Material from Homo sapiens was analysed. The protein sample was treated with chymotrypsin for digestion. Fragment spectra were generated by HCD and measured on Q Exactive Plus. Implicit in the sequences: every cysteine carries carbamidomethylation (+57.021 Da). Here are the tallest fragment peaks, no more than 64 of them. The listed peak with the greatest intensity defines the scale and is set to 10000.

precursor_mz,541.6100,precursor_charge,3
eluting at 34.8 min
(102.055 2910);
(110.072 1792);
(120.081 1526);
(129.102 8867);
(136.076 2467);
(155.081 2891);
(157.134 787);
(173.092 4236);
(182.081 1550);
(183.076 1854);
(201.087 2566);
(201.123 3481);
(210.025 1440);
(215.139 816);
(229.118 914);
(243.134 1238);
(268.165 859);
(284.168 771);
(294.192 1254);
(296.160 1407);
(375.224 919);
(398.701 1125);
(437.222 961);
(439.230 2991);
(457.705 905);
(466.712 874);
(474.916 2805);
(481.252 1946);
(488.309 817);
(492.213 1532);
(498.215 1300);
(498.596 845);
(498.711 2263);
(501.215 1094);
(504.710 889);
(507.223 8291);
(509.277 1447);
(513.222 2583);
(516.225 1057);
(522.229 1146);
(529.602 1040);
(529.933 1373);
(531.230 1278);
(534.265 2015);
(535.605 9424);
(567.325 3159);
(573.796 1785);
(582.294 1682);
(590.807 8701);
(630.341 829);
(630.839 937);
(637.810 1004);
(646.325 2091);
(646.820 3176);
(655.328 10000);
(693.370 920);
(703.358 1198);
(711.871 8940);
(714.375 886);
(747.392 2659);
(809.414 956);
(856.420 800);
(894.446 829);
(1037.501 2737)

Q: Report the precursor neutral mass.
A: 1621.808 Da, i.e. (m/z − 1.00728) × 3.

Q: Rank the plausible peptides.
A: EALELRDNDKTRY (prob. 0.99)

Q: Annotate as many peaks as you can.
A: 182.081 y1 +Y, 439.230 y3 +TR, 567.325 y4 +K, 284.168 y4 2+, 398.701 y6 2+ +ND, 534.265 y8 2+ +RD, 590.807 y9 2+ +L, 655.328 y10 2+ +E, 437.222 y10 3+, 711.871 y11 2+ +L, 474.916 y11 3+, 747.392 y12 2+ +A, 498.596 y12 3+, 201.087 b2 +EA, 582.294 y9-NH3 2+, 646.325 y10-H2O 2+, 646.820 y10-NH3 2+, 703.358 y11-NH3 2+, 183.076 b2-H2O, 296.160 b3-H2O, 809.414 b7-H2O, 102.055 a1, 173.092 a2, 535.605 parent-H2O 3+, 215.139 int(LE-CO), 243.134 int(LE), 136.076 Y immonium